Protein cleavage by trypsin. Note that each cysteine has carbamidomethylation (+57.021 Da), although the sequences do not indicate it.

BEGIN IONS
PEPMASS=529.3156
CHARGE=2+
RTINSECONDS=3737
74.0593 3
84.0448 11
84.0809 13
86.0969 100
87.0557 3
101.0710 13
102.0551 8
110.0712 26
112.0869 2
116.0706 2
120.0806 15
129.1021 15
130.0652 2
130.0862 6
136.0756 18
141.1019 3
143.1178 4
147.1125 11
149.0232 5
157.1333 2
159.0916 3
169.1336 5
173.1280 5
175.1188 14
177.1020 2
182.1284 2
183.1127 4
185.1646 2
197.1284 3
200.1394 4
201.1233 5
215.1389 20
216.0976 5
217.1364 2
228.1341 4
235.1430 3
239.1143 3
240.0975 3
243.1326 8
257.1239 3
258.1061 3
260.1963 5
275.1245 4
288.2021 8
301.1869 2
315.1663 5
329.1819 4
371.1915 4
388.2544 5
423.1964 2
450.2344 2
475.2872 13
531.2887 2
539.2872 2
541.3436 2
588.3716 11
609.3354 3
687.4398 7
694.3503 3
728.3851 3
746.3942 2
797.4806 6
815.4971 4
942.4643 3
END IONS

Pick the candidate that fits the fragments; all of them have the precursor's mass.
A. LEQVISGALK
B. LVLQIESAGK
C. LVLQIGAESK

Option A, LEQVISGALK. Ion types: b and y; matched: 9 for A, 1 for B and 1 for C.

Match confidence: 99%
Explained peaks: Imm-E-H2O (84.04) | Imm-K-NH3 (84.08) | Imm-L/I (86.10) | Imm-Q (101.07) | Imm-E (102.06) | y1-H2O+ (129.10) | y1-NH3+ (130.09) | y1+ (147.11) | internal-IS-CO (173.13) | internal-IS-H2O (183.11) | internal-QV-CO (200.14) | internal-IS (201.12) | a2+ (215.14) | internal-SGA (216.10) | internal-QV (228.13) | internal-EQ-H2O (240.10) | b2+ (243.13) | internal-EQ (258.11) | y2+ (260.20) | internal-ISGA (329.18) | b3+ (371.19) | y4+ (388.25) | y5+ (475.29) | y6+ (588.37) | y7+ (687.44) | y8-H2O+ (797.48) | y8+ (815.50)